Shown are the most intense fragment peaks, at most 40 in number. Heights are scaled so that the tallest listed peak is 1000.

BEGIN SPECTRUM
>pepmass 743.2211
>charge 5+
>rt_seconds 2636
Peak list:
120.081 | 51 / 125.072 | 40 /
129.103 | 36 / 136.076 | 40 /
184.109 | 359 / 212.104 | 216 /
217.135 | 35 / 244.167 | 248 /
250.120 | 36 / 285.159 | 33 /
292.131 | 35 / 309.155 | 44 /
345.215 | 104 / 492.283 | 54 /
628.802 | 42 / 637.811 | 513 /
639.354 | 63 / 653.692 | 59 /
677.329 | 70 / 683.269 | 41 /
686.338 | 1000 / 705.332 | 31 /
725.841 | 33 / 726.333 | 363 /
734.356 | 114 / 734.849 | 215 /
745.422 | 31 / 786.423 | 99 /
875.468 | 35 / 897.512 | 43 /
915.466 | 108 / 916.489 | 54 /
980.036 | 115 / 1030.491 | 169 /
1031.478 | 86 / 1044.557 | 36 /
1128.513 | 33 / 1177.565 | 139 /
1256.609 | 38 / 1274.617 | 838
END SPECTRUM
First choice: GNLLVIPVKDSLLYVEPLYLQAEQSKMPELRR
How sure: low
Neutral mass: 3711.069 Da
What each peak is: y16++ (980.036); y16+++ (653.692); imm Y (136.076); y17++ (1044.557); b3 (285.159)

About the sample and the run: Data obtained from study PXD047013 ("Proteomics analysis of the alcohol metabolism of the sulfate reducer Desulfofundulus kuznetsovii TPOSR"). The biological material was derived from Desulfofundulus sp. TPOSR. Enzyme: trypsin. Mass spectrometer: Orbitrap Exploris 480. Fragmentation method: HCD.